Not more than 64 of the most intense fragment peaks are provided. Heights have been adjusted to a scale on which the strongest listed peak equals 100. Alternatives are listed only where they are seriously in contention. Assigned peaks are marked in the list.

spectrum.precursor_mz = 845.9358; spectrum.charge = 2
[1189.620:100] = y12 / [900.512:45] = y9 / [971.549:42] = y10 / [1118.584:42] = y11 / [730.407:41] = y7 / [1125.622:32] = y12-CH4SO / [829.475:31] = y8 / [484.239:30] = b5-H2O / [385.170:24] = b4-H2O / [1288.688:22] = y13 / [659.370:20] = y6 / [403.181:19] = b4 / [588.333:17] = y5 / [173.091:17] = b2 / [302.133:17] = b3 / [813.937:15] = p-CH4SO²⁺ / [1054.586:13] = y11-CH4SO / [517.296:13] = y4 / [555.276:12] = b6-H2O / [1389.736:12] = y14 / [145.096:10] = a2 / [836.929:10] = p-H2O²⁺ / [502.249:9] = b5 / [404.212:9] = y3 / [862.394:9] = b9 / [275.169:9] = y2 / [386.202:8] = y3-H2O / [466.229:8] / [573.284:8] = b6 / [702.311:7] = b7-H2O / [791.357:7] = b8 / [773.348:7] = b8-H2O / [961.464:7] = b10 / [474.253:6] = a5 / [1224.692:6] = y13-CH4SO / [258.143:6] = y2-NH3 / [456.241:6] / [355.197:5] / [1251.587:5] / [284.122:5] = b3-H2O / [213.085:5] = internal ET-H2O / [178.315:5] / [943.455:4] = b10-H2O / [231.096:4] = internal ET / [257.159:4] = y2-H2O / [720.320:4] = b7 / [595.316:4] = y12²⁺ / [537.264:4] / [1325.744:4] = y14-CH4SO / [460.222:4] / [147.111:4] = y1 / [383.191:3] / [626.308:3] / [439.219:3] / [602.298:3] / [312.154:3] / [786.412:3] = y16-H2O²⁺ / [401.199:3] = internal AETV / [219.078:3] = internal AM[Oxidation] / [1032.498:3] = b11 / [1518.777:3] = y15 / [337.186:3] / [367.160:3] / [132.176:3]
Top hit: TAETVAM[Oxidation]AAVAAALEQK
Confidence: near certain
Mods: oxidation on M7
Molecular formula: C71H123N19O26S
Theoretical neutral mass: 1689.8607 Da
Mass error: -2.2 ppm
Intensity explained: 92%
Bonds covered: 15 of 16
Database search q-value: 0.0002

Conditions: Species in the dataset: Yarrowia lipolytica and Rhodotorula toruloides. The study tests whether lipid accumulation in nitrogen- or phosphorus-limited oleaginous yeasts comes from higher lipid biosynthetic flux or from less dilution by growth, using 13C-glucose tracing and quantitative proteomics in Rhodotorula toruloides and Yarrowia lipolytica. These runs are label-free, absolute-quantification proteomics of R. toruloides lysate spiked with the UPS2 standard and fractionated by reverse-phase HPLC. Conditions of this sample: strain: IFO0880; material: cells; method: label-free data-dependent acquisition, Orbitrap Fusion Lumos. Proteins were proteolysed with trypsin. Frag. method: HCD.